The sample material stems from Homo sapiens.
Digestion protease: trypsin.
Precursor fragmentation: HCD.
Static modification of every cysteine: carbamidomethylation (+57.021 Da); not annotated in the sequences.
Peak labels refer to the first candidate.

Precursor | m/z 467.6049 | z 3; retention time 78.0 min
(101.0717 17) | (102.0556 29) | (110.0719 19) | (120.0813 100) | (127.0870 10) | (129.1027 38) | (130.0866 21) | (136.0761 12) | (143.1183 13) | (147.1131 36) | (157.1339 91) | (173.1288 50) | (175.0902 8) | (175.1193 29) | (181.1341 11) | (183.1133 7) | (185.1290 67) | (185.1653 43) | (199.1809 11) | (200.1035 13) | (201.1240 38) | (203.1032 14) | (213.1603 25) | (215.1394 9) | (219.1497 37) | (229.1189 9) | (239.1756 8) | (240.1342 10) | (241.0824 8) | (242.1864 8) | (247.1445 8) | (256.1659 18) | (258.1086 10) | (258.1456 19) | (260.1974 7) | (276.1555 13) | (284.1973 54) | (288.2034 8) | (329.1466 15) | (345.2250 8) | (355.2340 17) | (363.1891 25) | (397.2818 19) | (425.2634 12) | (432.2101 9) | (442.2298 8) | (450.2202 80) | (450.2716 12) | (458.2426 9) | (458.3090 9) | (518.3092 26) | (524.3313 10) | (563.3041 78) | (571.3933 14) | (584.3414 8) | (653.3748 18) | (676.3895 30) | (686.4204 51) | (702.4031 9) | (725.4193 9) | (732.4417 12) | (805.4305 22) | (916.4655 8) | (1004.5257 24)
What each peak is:
y1 +K 147.1131
y2 +E 276.1555
y3 +S 363.1891
y4 +S 450.2202
y5 +L 563.3041
y6 +L 676.3895
y7 +E 805.4305
y9 +AQ 1004.5257
b2 +AL 185.1290
b3 +V 284.1973
b4 +I 397.2818
b7 +AQE 725.4193
y1-H2O 129.1027
y1-NH3 130.0866
y2-H2O 258.1456
y4-H2O 432.2101
y8-NH3 916.4655
y8-H2O++ 458.2426
a2 157.1339
internal LS-CO 173.1288
internal LS-H2O 183.1133
internal LV-CO 185.1653
internal AQ 200.1035
internal LS 201.1240
internal LV 213.1603
internal QE 258.1086
internal AQE 329.1466
internal IAQE 442.2298
imm(Q) 101.0717
imm(E) 102.0556
Likeliest peptide: ALVIAQELLSSEK
ID confidence: almost certain
Mods: none
Calculated mass: 1399.7922 Da
Mass error: +0.4 ppm
Explained intensity: 62%
Species: Homo sapiens
Neutral mass: 1399.793 Da
Residues whose order the peaks leave open: A1-L2, A5-Q6